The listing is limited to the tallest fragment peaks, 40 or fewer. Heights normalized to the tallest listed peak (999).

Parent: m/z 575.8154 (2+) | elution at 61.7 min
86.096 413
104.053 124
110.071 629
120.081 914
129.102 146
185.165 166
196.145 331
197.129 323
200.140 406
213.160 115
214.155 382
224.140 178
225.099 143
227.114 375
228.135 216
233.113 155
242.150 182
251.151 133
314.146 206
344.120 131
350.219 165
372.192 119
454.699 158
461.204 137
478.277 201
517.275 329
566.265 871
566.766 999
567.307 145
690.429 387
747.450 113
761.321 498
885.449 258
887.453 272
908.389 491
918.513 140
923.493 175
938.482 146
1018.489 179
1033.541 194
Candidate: NIIHVIGGNDV (0.99)
Chemical formula: C50H83N15O16
Calculated monoisotopic mass: 1149.6142 Da
Protein match: Protein mono-ADP-ribosyltransferase PARP14 (PARP14, Q460N5)
Species: Homo sapiens
Residues the ladder does not order: N1-I2, I3-H4, V5-I6, G8-N9
Explained peaks:
mz,ion
233.113,y2 +DV
461.204,y5 +GGN
923.493,y9
228.135,b2 +NI
478.277,b4 +IH
690.429,b6 +VI
747.450,b7 +G
918.513,b9 +GN
1033.541,b10 +D
517.275,b10^2+
200.140,a2
567.307,precursor-NH3^2+
344.120,GGND internal
350.219,IHV internal
86.096,imm(L/I)
110.071,imm(H)

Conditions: The sample under study is from Homo sapiens. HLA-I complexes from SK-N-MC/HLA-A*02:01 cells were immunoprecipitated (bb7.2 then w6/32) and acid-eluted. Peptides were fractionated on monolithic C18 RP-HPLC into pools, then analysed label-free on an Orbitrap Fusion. Recorded for this sample: run type: fraction series; strain: SK-N-MC expressing HLA-A*02:01; material: cells; health: Ewing sarcoma; treatment: interferon gamma; dose: 100 IU/mL; time: 24 h; extract: HLA class I peptides (bb7.2 immunoprecipitation); fraction: 10. Data were acquired on peptides that had not been treated with a protease. Measured on Orbitrap Fusion (HCD).